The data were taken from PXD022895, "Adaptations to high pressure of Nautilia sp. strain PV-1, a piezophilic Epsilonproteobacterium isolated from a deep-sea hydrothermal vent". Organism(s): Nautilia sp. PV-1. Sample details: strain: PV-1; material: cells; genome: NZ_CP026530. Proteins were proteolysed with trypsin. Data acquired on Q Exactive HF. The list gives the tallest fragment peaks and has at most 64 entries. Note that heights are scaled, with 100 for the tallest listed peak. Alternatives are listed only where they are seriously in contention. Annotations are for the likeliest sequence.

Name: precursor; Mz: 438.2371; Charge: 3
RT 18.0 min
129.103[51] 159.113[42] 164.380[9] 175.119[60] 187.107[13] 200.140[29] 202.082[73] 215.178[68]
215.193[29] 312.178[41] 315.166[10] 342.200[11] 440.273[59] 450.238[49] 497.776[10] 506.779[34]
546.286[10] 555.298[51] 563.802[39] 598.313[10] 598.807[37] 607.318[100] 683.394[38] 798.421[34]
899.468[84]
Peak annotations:
y1+	175.119
y2+	312.178
y3+	440.273
y4+	555.298
y5+	683.394
y5++	342.200
y6+	798.421
y7+	899.468
y7++	450.238
y8++	506.779
y9++	563.802
y10++	607.318
b2+	187.107
y8-H2O++	497.776
y10-H2O++	598.313
y10-NH3++	598.807
a2+	159.113
SN internal	202.082
SNL internal	315.166
Peptide call: VSNLTDKDKHR
Estimated confidence: confident
Calculated mass: 1311.6895 Da
Error: -0.0 ppm
Bonds covered: 10 of 10
Order not fixed by the main ion series: none